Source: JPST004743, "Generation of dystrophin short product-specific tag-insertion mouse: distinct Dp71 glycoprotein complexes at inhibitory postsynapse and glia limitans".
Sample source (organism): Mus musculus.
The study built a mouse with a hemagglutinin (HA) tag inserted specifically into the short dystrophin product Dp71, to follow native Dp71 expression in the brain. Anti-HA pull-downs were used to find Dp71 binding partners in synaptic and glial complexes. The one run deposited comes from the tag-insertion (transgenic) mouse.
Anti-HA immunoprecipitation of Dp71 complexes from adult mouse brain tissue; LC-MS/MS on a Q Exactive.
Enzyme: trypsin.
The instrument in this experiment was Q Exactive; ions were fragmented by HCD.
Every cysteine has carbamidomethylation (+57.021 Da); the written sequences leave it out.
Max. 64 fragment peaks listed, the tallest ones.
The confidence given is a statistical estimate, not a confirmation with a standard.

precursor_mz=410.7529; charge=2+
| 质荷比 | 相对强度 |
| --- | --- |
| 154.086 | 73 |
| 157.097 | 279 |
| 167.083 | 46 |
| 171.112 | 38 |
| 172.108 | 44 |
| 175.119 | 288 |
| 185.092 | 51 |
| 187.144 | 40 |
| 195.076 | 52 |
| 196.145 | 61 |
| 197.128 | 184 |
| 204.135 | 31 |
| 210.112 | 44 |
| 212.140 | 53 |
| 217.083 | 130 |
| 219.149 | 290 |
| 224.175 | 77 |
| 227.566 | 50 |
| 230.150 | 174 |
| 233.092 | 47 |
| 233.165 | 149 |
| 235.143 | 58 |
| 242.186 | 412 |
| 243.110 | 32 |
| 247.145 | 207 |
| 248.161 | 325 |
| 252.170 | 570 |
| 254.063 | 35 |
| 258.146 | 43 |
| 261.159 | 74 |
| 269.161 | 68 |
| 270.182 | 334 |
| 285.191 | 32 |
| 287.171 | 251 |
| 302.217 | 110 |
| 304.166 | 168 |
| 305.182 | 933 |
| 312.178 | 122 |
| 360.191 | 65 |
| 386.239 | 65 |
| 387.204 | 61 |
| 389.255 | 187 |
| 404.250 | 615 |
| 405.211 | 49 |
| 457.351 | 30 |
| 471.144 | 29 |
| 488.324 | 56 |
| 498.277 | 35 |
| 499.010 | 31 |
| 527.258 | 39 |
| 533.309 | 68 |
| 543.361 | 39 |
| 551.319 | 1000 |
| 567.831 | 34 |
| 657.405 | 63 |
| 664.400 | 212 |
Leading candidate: [Formyl]-KIFVGTK
How sure: 70%
Runners-up: K[Formyl]IFVGTK (confidence 20%)
From protein: Small ribosomal subunit protein eS4 (Rps4x, P62702) | Protein positions: 128-134 | Protein's organism: Mus musculus | Neutral mass: 819.491 Da
Peak identities, assuming the first: 551.32 y5, 305.18 y3, 404.25 y4, 252.17 b2-H2O, 242.19 a2, 270.18 b2, 248.16 y2, 219.15 FV-CO internal, 157.10 b1, 287.17 b5^2, 664.40 y6, 247.15 FV internal, 389.26 a3, 230.15 y2-H2O, 304.17 FVG internal, 233.17 IF-CO internal, 261.16 IF internal, 533.31 y5-H2O, 386.24 y4-H2O, 405.21 FVGT internal, 258.15 VGT internal